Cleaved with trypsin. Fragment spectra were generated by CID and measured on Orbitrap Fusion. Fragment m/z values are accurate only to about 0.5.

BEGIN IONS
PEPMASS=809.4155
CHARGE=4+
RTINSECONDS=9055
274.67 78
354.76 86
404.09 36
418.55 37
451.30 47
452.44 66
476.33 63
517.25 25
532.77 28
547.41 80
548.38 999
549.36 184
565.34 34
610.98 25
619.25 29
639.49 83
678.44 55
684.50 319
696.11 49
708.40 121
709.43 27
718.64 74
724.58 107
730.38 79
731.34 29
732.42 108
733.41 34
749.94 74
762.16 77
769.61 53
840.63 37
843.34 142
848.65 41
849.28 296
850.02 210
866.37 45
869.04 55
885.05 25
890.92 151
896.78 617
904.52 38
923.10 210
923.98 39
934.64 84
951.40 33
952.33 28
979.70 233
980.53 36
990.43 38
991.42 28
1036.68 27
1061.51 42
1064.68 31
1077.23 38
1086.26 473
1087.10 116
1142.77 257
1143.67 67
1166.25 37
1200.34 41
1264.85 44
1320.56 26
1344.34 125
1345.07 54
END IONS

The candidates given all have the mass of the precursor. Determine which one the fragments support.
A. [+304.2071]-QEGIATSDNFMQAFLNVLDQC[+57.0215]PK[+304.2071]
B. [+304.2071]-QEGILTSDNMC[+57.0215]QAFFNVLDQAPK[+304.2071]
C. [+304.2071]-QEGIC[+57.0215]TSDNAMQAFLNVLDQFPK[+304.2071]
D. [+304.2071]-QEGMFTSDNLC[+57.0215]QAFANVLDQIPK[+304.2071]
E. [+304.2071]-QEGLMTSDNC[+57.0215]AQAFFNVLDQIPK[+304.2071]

Candidate A: [+304.2071]-QEGIATSDNFMQAFLNVLDQC[+57.0215]PK[+304.2071].

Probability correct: 99%
Marked peaks:
  451.30 y1
  548.38 y2
  274.67 y2(2+)
  708.40 y3
  354.76 y3(2+)
  951.40 y5
  476.33 y5(2+)
  1064.68 y6
  532.77 y6(2+)
  639.49 y8(2+)
  769.61 y10(2+)
  869.04 y12(2+)
  934.64 y13(2+)
  1166.25 y17(2+)
  619.25 b3
  732.42 b4
  904.52 b6
  684.50 b10(2+)
  749.94 b11(2+)
  849.28 b13(2+)
  923.10 b14(2+)
  979.70 b15(2+)
  1036.68 b16(2+)
  1086.26 b17(2+)
  1142.77 b18(2+)
  1200.34 b19(2+)
  1344.34 b21(2+)
  549.36 y2 isotope
  709.43 y3 isotope
  733.41 b4 isotope